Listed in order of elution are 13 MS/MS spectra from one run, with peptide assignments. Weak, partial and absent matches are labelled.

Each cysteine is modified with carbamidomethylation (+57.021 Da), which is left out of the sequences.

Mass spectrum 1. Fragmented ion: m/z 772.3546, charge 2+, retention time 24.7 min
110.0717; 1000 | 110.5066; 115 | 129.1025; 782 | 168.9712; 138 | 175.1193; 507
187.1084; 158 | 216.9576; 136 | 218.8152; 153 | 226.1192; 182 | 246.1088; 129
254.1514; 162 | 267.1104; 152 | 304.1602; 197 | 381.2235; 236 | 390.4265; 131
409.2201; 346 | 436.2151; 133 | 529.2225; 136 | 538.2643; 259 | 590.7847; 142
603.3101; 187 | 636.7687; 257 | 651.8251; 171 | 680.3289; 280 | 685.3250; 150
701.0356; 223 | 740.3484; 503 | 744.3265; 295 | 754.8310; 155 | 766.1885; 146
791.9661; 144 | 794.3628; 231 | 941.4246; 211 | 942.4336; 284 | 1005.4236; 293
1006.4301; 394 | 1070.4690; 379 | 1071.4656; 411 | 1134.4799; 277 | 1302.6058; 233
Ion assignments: 175.1193: y1 +R, 744.3265: y6, 1005.4236: y8 +FN, 1134.4799: y9 +E, 409.2201: b4, 538.2643: b5 +E, 685.3250: b6 +F, 680.3289: y6-CH4SO, 254.1514: b3-H2O, 381.2235: a4, 110.0717: imm H, 1006.4301: y8 isotope
Interpretation: ASLHEFNPM[Oxidation]MGHR selected as M+1
P(correct): 35%
Other possibilities: ASLHEFNPMM[Oxidation]GHR selected as M+1 - 30%; other - 35%
The site of the modification is ambiguous.
Observed mass: 1542.695 Da (M+1 peak)

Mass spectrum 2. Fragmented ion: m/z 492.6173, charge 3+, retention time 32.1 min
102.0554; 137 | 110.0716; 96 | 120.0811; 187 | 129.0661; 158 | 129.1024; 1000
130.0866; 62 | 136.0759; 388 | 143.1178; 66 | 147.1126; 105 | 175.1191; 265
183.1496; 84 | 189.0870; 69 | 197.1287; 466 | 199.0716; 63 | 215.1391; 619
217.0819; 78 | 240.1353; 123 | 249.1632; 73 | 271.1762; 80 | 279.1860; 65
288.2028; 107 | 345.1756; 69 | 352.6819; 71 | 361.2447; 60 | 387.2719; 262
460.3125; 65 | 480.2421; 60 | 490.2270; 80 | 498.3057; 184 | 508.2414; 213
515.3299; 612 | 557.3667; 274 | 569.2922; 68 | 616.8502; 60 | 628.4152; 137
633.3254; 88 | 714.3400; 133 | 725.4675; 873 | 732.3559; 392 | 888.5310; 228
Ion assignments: 175.1191: y1 +R, 288.2028: y2 +I, 387.2719: y3 +V, 515.3299: y4 +Q, 628.4152: y5 +L, 725.4675: y6 +P, 888.5310: y7 +Y, 616.8502: y10++ +SEK, 271.1762: y2-NH3, 498.3057: y4-NH3, 569.2922: b5-H2O, 732.3559: b6-H2O, 102.0554: a1, 215.1391: a2, 189.0870: internal SE-CO, 199.0716: internal SE-H2O, 217.0819: internal SE, 345.1756: internal SEK, 508.2414: internal SEKY, 136.0759: imm Y
Interpretation: EISEKYPLQVIR selected as M+1
P(correct): 99%
Bond coverage: 8 of 11; Observed mass: 1474.830 Da (M+1 peak)

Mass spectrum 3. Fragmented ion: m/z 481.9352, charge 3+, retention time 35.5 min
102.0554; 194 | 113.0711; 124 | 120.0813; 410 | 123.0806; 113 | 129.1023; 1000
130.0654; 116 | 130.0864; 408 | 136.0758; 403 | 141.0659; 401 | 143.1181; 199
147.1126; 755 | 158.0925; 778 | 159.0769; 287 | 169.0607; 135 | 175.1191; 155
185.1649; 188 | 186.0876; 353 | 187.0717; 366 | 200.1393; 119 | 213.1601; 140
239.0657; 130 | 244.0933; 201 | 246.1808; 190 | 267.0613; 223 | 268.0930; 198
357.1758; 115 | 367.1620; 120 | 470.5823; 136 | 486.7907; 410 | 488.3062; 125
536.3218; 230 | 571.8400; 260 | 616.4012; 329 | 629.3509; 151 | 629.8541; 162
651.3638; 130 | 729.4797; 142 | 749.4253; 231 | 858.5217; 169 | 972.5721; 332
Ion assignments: 147.1126: y1 +K, 246.1808: y2 +V, 488.3062: y4 +EI, 616.4012: y5 +K, 729.4797: y6 +I, 858.5217: y7 +E, 972.5721: y8 +N, 486.7907: y8++, 536.3218: y9++ +V, 571.8400: y10++ +A, 629.3509: y11++ +D, 186.0876: b2 +NA, 129.1023: y1-H2O, 130.0864: y1-NH3, 169.0607: b2-NH3, 158.0925: a2, 159.0769: internal AD-CO, 185.1649: internal IV-CO, 187.0717: internal AD, 213.1601: internal IV, 244.0933: internal NE, 357.1758: internal NEI, 102.0554: imm E, 629.8541: y11++ isotope
Interpretation: NADAVNEIKEIVK selected as M+1
P(correct): 99%
Bond coverage: 10 of 12; Observed mass: 1442.784 Da (M+1 peak)

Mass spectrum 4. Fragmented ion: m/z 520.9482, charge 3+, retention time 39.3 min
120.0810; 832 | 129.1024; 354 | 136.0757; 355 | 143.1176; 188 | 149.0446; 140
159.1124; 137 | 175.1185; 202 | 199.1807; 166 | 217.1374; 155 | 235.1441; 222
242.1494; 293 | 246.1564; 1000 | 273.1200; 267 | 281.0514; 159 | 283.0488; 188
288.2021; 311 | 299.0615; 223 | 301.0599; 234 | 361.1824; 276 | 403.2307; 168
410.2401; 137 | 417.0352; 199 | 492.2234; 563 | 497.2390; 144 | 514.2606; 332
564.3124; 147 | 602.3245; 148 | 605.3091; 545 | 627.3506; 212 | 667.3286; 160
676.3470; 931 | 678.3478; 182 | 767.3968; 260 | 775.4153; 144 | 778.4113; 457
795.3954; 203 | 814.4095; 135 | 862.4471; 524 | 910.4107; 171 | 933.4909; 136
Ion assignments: 175.1185: y1 +R, 246.1564: y2 +A, 361.1824: y3 +D, 492.2234: y4 +M, 605.3091: y5 +L, 676.3470: y6 +A, 775.4153: y7 +V, 862.4471: y8 +S, 933.4909: y9 +A, 242.1494: b2 +LQ, 514.2606: b5 +SGQ, 627.3506: b6 +I, 497.2390: b5-NH3, 767.3968: b8-H2O, 273.1200: internal QSG
Interpretation: LQSGQIASVALMDAR selected as M+1
P(correct): 99%
Bond coverage: 11 of 14; Observed mass: 1559.823 Da (M+1 peak)

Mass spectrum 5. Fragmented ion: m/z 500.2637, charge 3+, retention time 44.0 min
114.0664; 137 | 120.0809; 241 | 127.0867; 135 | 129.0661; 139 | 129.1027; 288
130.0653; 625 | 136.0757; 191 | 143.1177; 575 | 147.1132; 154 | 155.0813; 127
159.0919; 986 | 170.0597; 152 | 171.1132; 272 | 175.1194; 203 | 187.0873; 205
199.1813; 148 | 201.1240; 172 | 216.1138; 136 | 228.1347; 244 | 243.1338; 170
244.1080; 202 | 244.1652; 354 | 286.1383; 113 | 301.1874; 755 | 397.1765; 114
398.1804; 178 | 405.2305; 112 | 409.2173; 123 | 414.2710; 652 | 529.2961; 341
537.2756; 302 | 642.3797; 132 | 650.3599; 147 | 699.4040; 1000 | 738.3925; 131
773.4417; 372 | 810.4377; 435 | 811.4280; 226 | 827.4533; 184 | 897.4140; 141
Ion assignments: 147.1132: y1 +K, 244.1652: y2 +P, 301.1874: y3 +G, 414.2710: y4 +I, 529.2961: y5 +D, 642.3797: y6 +L, 699.4040: y7 +G, 827.4533: y8 +Q, 228.1347: b3 +GGI, 129.1027: y1-H2O, 810.4377: y8-NH3, 405.2305: y8-H2O++, 127.0867: internal GP-CO, 129.0661: internal AG, 143.1177: internal GI-CO, 155.0813: internal GP, 171.1132: internal GI, 216.1138: internal GW-CO, 243.1338: internal IE, 244.1080: internal GW, 286.1383: internal GLD, 159.0919: imm W
Interpretation: GGIEAGWQGLDIGPK selected as M+1
P(correct): 99%
Bond coverage: 9 of 14; Observed mass: 1497.769 Da (M+1 peak)

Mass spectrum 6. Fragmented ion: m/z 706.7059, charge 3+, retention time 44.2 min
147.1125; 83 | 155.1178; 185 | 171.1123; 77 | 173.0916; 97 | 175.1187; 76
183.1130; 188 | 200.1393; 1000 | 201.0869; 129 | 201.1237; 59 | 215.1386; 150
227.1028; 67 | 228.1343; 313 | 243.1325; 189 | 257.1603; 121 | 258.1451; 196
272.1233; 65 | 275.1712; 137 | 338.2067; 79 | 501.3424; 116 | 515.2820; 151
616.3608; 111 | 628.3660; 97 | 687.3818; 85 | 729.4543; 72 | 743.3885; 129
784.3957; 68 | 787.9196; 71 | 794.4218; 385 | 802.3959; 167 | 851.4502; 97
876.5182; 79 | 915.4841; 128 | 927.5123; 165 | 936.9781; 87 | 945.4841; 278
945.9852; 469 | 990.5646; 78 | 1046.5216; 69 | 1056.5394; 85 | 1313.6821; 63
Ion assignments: 147.1125: y1 +K, 275.1712: y2 +Q, 501.3424: y4 +LI, 616.3608: y5 +D, 729.4543: y6 +L, 876.5182: y7 +F, 990.5646: y8 +N, 794.4218: y13++, 851.4502: y14++ +N, 945.4841: y16++ +ST, 228.1343: b2 +NI, 257.1603: y2-H2O, 258.1451: y2-NH3, 936.9781: y16-NH3++, 200.1393: a2, 183.1130: internal IS-H2O, 201.1237: internal IS, 227.1028: internal PE, 945.9852: y16++ isotope
Interpretation: NISTNPEENKNFLDLIQK selected as M+1
P(correct): 99%
Bond coverage: 10 of 17; Observed mass: 2117.096 Da (M+1 peak)

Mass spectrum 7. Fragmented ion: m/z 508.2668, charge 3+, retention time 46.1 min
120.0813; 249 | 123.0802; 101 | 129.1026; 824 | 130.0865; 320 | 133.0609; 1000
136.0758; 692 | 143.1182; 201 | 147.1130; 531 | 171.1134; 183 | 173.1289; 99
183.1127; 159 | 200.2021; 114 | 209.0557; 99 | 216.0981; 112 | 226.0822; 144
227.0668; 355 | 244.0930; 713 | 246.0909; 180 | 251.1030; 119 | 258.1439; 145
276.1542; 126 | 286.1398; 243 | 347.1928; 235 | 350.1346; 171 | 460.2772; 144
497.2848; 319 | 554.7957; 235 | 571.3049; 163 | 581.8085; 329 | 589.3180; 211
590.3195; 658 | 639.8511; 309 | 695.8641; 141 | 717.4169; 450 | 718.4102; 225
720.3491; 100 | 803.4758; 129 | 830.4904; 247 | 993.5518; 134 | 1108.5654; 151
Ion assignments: 147.1130: y1 +K, 276.1542: y2 +E, 347.1928: y3 +A, 460.2772: y4 +I, 589.3180: y5 +E, 717.4169: y6 +K, 830.4904: y7 +L, 993.5518: y8 +Y, 497.2848: y8++, 554.7957: y9++ +D, 590.3195: y10++ +A, 639.8511: y11++ +V, 244.0930: b2 +DQ, 129.1026: y1-H2O, 130.0865: y1-NH3, 258.1439: y2-H2O, 571.3049: y5-H2O, 581.8085: y10-NH3++, 226.0822: b2-H2O, 227.0668: b2-NH3, 216.0981: a2, 143.1182: internal VA-CO, 171.1134: internal VA, 286.1398: internal VAD, 350.1346: internal ADY, 136.0758: imm Y
Interpretation: DQVADYLKEIAEK selected as M+1
P(correct): 99%
Bond coverage: 11 of 12; Observed mass: 1521.779 Da (M+1 peak)

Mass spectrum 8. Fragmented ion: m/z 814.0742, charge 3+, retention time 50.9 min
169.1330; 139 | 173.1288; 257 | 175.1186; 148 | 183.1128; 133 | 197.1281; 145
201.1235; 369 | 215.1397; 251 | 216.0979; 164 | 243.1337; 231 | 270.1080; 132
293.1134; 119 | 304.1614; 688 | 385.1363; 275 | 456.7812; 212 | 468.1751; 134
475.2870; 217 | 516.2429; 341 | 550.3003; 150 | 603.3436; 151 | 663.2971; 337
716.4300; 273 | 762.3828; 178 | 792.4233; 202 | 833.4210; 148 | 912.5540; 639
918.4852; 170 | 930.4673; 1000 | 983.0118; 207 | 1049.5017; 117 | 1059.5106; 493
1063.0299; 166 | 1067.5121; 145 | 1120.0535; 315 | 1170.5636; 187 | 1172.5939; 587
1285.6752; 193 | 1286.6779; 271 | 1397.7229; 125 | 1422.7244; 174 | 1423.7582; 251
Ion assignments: 175.1186: y1 +R, 304.1614: y2 +E, 516.2429: y4 +PD, 762.3828: y6 +VF, 833.4210: y7 +A, 930.4673: y8 +P, 1059.5106: y9 +E, 1172.5939: y10 +I, 1285.6752: y11 +I, 1422.7244: y12 +H, 201.1235: b2 +VT, 183.1128: b2-H2O, 173.1288: a2, 215.1397: internal EI-CO, 216.0979: internal TN, 243.1337: internal EI, 1286.6779: y11 isotope
Interpretation: VTNCEIEGLHIIEPAVFPDER selected as M+2
P(correct): 50%
Other possibilities: VTN[Deamidated]CEIEGLHIIEPAVFPDER selected as M+1 - 50%
Either deamidation, or the instrument picked a heavier isotope.
Observed mass: 2439.201 Da (M+2 peak)

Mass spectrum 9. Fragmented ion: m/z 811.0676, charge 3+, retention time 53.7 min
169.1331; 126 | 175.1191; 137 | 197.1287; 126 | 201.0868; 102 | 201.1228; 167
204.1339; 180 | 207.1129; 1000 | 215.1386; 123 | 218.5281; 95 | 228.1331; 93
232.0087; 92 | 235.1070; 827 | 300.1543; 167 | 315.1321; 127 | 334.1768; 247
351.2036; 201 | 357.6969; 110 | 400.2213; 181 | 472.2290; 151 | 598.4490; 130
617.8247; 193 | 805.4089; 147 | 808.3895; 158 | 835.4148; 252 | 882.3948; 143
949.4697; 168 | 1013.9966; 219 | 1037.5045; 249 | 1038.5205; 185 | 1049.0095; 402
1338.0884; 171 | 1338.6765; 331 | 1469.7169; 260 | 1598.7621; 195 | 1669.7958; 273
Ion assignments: 204.1339: y2 +GK, 351.2036: y3 +F, 808.3895: y8, 1338.6765: y13, 1469.7169: y14 +M, 1598.7621: y15 +E, 1669.7958: y16 +A, 835.4148: y16++, 949.4697: y18++ +DI, 1049.0095: y21++ +AGA, 235.1070: b2 +SF, 334.1768: b3 +V, 617.8247: y12-NH3++, 207.1129: a2, 197.1287: internal TL-H2O, 201.0868: internal AE, 215.1386: internal TL, 228.1331: internal VAG, 300.1543: internal ADI, 315.1321: internal AGAD
Interpretation: SFVAGADIAEMSTLTKAEGEAFGK selected as M+1
P(correct): 90%
Bond coverage: 10 of 23; Observed mass: 2430.181 Da (M+1 peak)

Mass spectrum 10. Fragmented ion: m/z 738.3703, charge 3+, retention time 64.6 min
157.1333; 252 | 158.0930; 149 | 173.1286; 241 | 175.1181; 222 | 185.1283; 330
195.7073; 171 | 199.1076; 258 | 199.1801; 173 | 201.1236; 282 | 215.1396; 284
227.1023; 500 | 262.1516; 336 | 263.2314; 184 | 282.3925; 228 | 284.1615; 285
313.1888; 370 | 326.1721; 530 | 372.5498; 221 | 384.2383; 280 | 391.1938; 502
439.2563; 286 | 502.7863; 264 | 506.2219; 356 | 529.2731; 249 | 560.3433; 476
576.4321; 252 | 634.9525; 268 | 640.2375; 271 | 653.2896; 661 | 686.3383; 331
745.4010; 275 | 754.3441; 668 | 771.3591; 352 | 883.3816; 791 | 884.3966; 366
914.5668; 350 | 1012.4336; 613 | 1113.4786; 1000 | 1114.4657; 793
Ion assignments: 175.1181: y1 +R, 262.1516: y2 +S, 391.1938: y3 +E, 506.2219: y4 +D, 653.2896: y5 +F, 754.3441: y6 +T, 883.3816: y7 +E, 1012.4336: y8 +E, 1113.4786: y9 +T, 185.1283: b2 +LA, 313.1888: b3 +Q, 686.3383: b6 +FPE, 158.0930: y1-NH3, 157.1333: a2, 173.1286: internal LS-CO, 199.1076: internal PE-CO, 201.1236: internal LS, 215.1396: internal LT, 227.1023: internal PE, 326.1721: internal PEV, 439.2563: internal PEVL
Interpretation: LAQFPEVLSLTEETFDESR selected as M+2
P(correct): 99%
Bond coverage: 12 of 18; Observed mass: 2212.089 Da (M+2 peak)

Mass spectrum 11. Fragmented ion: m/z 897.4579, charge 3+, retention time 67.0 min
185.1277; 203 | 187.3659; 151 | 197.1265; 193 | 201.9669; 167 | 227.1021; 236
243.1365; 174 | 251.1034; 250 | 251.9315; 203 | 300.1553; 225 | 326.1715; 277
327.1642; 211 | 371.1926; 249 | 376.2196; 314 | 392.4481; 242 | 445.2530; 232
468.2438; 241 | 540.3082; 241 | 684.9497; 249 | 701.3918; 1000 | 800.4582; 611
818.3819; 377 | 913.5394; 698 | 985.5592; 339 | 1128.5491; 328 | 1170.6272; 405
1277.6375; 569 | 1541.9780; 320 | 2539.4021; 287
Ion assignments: 376.2196: y4, 701.3918: y7 +PEV, 800.4582: y8 +V, 913.5394: y9 +I, 1170.6272: y12 +DAA, 818.3819: b7, 251.1034: a2, 185.1277: internal AI, 227.1021: internal PE, 243.1365: internal EL, 300.1553: internal GEL, 326.1715: internal VPE, 371.1926: internal ELQ, 468.2438: internal PEVAA, 540.3082: internal PDTLI
Interpretation: DYPDTLICGELQLDAAIVPEVAASK selected as M+2
P(correct): 90%
Bond coverage: 6 of 24; Observed mass: 2689.352 Da (M+2 peak)

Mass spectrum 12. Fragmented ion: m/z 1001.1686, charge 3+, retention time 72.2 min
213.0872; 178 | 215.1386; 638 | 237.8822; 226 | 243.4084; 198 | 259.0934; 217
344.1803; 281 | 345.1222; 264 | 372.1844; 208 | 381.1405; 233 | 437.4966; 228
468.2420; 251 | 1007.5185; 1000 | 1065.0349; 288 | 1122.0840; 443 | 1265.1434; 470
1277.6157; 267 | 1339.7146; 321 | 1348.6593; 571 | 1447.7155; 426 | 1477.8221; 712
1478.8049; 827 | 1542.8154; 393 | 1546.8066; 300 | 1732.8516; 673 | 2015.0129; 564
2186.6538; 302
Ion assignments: 1277.6157: y10, 1348.6593: y11 +A, 1447.7155: y12 +V, 1546.8066: y13 +V, 1732.8516: y15 +AD, 1007.5185: y18++ +PAI, 1065.0349: y19++ +N[Deamidated], 1265.1434: y23++, 215.1386: b2 +TI, 344.1803: b3 +E, 213.0872: internal N[Deamidated]P, 259.0934: internal EE, 468.2420: internal PAIAD
Interpretation: TIEEGTELN[Deamidated]PAIADVVANEMKEWALEK
P(correct): 75%
Other possibilities: TIEEGTELNPAIADVVANEMKEWALEK selected as M+1 - 15%
Either deamidation, or the instrument picked a heavier isotope.
Observed mass: 3000.484 Da

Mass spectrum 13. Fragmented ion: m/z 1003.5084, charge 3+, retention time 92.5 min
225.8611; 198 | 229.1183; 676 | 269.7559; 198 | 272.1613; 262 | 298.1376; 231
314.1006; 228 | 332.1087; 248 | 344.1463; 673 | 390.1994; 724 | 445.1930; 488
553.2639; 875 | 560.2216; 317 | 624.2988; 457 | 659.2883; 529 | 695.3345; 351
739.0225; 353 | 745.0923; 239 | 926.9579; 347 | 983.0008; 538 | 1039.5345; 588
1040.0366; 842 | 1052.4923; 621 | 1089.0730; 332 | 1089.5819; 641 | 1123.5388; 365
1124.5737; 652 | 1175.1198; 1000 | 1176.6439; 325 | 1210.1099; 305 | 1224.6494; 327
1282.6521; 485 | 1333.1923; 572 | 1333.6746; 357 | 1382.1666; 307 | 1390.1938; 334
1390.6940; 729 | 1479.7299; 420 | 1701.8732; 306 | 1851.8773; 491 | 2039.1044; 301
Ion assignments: 390.1994: y4, 553.2639: y5 +Y, 624.2988: y6 +A, 695.3345: y7 +A, 1052.4923: y10 +DEL, 1123.5388: y11 +A, 1479.7299: y14 +KDL, 1851.8773: y18, 983.0008: y19++ +I, 1039.5345: y20++ +L, 1089.0730: y21++ +V, 1124.5737: y22++ +A, 1175.1198: y23++ +T, 1224.6494: y24++ +V, 1390.1938: y27++ +DTD, 229.1183: b2 +DL, 344.1463: b3 +D, 445.1930: b4 +T, 560.2216: b5 +D, 659.2883: b6 +V, 1282.6521: b13-H2O, 272.1613: internal VTA, 314.1006: internal DTD-H2O, 332.1087: internal DTD, 1040.0366: y20++ isotope, 1089.5819: y21++ isotope, 1390.6940: y27++ isotope
Interpretation: DLDTDVTAVLIGSEVKDLADELAAYGADK selected as M+1
P(correct): 99%
Bond coverage: 17 of 28; Observed mass: 3007.503 Da (M+1 peak)

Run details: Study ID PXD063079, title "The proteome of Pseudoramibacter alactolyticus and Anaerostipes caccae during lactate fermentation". Organisms in this study: Anaerostipes caccae and Pseudoramibacter alactolyticus. Recorded for this sample: material: cells; time: mid-exponential phase. The proteins were cleaved with trypsin. Mass spectrometer Q Exactive, fragmentation HCD.